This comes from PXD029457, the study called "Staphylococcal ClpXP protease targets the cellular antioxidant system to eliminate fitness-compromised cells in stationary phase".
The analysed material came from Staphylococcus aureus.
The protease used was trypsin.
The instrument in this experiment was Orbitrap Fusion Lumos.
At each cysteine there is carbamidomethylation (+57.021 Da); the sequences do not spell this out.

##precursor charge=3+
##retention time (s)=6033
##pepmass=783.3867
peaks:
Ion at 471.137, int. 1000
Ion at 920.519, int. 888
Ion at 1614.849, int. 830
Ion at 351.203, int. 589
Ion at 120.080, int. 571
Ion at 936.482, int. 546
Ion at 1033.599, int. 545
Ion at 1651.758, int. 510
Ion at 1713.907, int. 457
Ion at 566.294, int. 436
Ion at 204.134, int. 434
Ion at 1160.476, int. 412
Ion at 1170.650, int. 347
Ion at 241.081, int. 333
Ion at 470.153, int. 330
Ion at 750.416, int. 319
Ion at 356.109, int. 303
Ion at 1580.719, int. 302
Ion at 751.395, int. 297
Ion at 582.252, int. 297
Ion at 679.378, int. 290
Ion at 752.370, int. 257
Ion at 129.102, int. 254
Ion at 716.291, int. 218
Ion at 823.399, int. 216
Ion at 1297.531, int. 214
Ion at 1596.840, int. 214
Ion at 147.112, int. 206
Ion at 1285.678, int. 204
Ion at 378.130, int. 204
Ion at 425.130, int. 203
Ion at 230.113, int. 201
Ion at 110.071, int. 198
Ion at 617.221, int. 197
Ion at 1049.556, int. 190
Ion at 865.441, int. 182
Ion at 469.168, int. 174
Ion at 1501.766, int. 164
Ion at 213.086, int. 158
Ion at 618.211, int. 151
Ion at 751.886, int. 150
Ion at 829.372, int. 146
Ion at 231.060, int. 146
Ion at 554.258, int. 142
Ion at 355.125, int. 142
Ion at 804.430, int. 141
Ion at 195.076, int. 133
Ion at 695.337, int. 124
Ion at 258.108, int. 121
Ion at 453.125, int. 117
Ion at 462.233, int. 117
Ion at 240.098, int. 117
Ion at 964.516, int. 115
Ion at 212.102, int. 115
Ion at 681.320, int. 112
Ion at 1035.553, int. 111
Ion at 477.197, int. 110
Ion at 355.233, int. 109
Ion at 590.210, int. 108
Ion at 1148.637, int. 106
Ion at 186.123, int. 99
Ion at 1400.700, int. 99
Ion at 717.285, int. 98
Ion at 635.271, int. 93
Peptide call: QEDDFVITDDHIK(ac)ALSQFGK, probability 0.90
Mods: acetylation on K13
Monoisotopic mass: 2347.1332 Da
Matched intensity: 78%
Bonds covered: 15 of 19
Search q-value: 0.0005
Precursor neutral mass: 2347.138 Da
Fragment assignments: 110.071 (Imm-H), 120.080 (Imm-F), 129.102 (y1-18), 147.112 (y1), 186.123 (y2-18), 204.134 (y2), 230.113 (a2), 231.060 (internal DD), 240.098 (b2-18), 241.081 (b2-17), 258.108 (b2), 351.203 (y3), 355.125 (b3-18), 355.233 (internal IK(ac)A), 356.109 (b3-17), 378.130 (internal DDF), 462.233 (y4-17), 469.168 (internal TDDH), 470.153 (b4-18), 471.137 (b4-17), 477.197 (internal DDFV), 566.294 (y5), 617.221 (b5-18), 618.211 (b5-17), 679.378 (y6), 716.291 (b6-18), 750.416 (y7), 751.395 (y13(2+)), 829.372 (b7-18), 920.519 (y8), 1033.599 (y9), 1160.476 (b10-18), 1170.650 (y10), 1285.678 (y11), 1297.531 (b11-18), 1400.700 (y12), 1501.766 (y13), 1580.719 (b13-18), 1596.840 (y14-18), 1614.849 (y14), 1651.758 (b14-18), 1713.907 (y15)